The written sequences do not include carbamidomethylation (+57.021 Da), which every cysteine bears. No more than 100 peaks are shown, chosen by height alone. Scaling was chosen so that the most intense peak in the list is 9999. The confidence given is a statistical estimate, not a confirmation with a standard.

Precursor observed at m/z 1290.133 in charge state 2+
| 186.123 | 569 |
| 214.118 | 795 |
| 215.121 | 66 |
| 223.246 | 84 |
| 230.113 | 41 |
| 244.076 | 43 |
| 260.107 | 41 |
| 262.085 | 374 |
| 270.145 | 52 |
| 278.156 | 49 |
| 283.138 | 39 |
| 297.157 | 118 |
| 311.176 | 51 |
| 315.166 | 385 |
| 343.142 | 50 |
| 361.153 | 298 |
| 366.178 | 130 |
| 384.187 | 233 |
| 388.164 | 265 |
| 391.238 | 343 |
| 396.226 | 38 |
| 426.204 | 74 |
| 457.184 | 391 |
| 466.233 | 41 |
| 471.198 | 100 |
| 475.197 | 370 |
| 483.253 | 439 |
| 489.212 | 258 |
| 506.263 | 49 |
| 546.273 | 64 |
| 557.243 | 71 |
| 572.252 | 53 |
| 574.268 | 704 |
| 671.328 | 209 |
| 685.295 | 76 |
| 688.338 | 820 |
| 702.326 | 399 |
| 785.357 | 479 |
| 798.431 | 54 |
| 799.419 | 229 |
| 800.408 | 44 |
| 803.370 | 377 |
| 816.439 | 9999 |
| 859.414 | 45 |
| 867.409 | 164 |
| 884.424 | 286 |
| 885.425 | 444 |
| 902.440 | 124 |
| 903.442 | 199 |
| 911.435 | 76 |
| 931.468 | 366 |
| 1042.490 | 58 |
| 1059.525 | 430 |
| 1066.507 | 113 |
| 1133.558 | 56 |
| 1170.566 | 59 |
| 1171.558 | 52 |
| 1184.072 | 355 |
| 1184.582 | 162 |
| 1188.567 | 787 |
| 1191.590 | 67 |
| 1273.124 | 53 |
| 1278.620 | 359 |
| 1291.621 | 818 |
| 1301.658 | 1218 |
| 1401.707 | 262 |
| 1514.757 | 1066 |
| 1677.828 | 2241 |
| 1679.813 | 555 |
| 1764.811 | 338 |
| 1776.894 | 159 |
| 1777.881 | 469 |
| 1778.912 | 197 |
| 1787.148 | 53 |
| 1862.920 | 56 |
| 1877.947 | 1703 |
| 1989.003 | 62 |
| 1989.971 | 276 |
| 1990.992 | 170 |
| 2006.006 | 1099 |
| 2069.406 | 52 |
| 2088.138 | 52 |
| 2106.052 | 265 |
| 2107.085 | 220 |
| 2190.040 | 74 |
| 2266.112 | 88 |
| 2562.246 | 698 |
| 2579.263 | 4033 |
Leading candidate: NVTCVQTVYNVLEQDPGRDLMK (secure)
Share of listed intensity explained: 78%
Bonds covered: 16 of 21
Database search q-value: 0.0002
Stretches of unproven order: N1-V2, N10-V11, P16-R18, M21-K22
Explained peaks: 186.123 -> a2; 214.118 -> b2; 215.121 -> b2 M+1; 230.113 -> int. QT; 244.076 -> int. TC-H2O; 260.107 -> int. CV; 262.085 -> int. TC; 278.156 -> y2; 297.157 -> b3-H2O; 315.166 -> b3; 343.142 -> int. VTC-H2O; 361.153 -> int. VTC; 388.164 -> int. CVQ; 391.238 -> y3; 457.184 -> b4-H2O; 475.197 -> b4; 489.212 -> int. TCVQ; 506.263 -> y4; 546.273 -> a5; 557.243 -> b5-NH3; 574.268 -> b5; 685.295 -> b6-NH3; 702.326 -> b6; 785.357 -> b7-H2O; 798.431 -> y7-H2O; 799.419 -> y7-NH3; 803.370 -> b7; 816.439 -> y7; 884.424 -> b8-H2O; 902.440 -> b8; 931.468 -> y8; 1042.490 -> y9-NH3; 1059.525 -> y9; 1170.566 -> y10-H2O; 1188.567 -> y10; 1278.620 -> b11; 1301.658 -> y11; 1514.757 -> y13; 1677.828 -> y14; 1776.894 -> y15; 1877.947 -> y16; 2006.006 -> y17; 2579.263 -> parent

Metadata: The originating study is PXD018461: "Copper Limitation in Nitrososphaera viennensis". Biological source: Nitrososphaera viennensis EN76. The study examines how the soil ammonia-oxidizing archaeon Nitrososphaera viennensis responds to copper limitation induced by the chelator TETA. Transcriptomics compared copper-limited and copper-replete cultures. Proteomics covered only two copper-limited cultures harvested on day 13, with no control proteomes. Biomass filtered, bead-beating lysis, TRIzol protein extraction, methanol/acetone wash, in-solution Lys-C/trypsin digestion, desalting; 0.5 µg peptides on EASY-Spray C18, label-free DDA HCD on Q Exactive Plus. Sample details: strain: EN76; material: cells; treatment: copper limitation (TETA chelator); time: 13 days; extract: TRIzol protein extract. The protease used was trypsin. Acquisition was done on Q Exactive Plus. Processing: isotope clusters collapsed and converted to charge 1; other peaks left as measured.